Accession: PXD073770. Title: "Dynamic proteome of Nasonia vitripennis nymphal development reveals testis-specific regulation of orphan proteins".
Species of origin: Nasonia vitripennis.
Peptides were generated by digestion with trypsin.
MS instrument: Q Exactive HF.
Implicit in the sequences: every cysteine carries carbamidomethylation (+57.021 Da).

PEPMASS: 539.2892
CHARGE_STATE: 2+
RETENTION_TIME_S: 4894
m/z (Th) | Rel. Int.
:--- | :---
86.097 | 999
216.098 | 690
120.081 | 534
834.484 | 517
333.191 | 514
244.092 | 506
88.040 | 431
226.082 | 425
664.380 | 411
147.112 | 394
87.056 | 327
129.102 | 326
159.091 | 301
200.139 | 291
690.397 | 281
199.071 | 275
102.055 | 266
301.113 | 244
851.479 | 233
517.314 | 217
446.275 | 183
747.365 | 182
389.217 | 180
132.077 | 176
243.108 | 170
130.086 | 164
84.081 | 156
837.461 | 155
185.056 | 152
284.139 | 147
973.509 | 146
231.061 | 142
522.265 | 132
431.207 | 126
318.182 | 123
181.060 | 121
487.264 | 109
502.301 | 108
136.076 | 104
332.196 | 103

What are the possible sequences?
NEGLFALWK
Estimated confidence: 0.99
Could also be: none

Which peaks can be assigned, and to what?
[(84.081, "Imm-K-17"), (86.097, "Imm-L/I"), (87.056, "a1"), (102.055, "Imm-E"), (120.081, "Imm-F"), (129.102, "y1-18"), (130.086, "y1-17"), (147.112, "y1"), (159.091, "Imm-W"), (216.098, "a2"), (226.082, "b2-18"), (244.092, "b2"), (301.113, "b3"), (318.182, "int(GLF)"), (332.196, "int(LFA)"), (333.191, "y2"), (389.217, "int(GLFA)"), (446.275, "y3"), (517.314, "y4"), (664.380, "y5"), (834.484, "y7")]

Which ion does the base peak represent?
m/z 86.097 is assigned as Imm-L/I, that is, the immonium ion of leucine or isoleucine.

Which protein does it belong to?
Mitochondrial 2-oxoglutarate/malate carrier protein (100121662, A0A7M7G793), residues 251 to 259.

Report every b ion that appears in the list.
b2 and b3.

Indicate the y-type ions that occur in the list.
y1, y2, y3, y4, y5 and y7.